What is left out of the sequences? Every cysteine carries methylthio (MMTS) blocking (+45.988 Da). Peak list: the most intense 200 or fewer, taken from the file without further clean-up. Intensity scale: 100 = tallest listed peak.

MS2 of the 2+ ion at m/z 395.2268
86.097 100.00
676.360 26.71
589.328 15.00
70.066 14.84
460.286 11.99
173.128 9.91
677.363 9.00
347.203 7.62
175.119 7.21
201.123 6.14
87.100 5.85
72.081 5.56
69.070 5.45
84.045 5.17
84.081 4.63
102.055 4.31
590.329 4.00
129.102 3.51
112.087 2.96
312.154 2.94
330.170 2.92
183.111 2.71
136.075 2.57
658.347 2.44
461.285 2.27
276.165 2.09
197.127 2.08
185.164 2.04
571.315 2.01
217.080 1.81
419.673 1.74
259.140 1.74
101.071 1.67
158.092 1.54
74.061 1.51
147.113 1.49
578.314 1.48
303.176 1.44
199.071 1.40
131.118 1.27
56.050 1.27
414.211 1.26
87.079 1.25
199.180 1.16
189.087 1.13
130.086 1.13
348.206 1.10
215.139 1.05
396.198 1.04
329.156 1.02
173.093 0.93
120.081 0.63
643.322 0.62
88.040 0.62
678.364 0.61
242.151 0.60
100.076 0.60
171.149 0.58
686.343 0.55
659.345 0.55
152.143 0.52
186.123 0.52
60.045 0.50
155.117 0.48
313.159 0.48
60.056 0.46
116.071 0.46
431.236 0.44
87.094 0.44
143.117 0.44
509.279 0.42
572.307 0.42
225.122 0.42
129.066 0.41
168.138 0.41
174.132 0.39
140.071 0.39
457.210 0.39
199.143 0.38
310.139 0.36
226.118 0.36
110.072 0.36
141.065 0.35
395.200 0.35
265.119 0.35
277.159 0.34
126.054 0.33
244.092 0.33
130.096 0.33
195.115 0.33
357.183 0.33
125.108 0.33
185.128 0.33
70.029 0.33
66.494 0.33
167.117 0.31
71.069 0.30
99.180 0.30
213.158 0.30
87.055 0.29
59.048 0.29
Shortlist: {"ISEIATR": "99%"}
PTMs: none
Formula: C33H60N10O12
Precursor mass error: -0.2 ppm
Matched intensity: 74%
Bond coverage: 6 of 6
Species: Saccharomyces cerevisiae
Neutral mass: 788.439 Da
Order taken from the database: none
Annotation:
- Imm-S, 60.045
- Imm-T, 74.061
- Imm-E-H2O, 84.045
- Imm-L/I, 86.097
- Imm-E, 102.055
- Imm-R-NH3, 112.087
- y1-NH3, 158.092
- internal AT, 173.093
- a2, 173.128
- a2 13C, 174.132
- y1, 175.119
- b2-H2O, 183.111
- internal IA, 185.128
- internal SE-CO, 189.087
- internal SE-H2O, 199.071
- b2, 201.123
- internal SE, 217.080
- y2-NH3, 259.140
- y2, 276.165
- b3-H2O, 312.154
- b3-H2O 13C, 313.159
- y3, 347.203
- y3 13C, 348.206
- y4, 460.286
- y4 13C, 461.285
- y5-H2O, 571.315
- y5-NH3, 572.307
- y5, 589.328
- y5 13C, 590.329
- y6-H2O, 658.347
- y6-H2O 13C, 659.345
- y6, 676.360
- y6 13C, 677.363
- y6 13C2, 678.364

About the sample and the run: The material is from Saccharomyces cerevisiae. Sample details: material: whole cell lysate, affinity pulldown eluate; medium: YPD; time: mid-exponential phase. The protease used was trypsin. The instrument in this experiment was Q Exactive.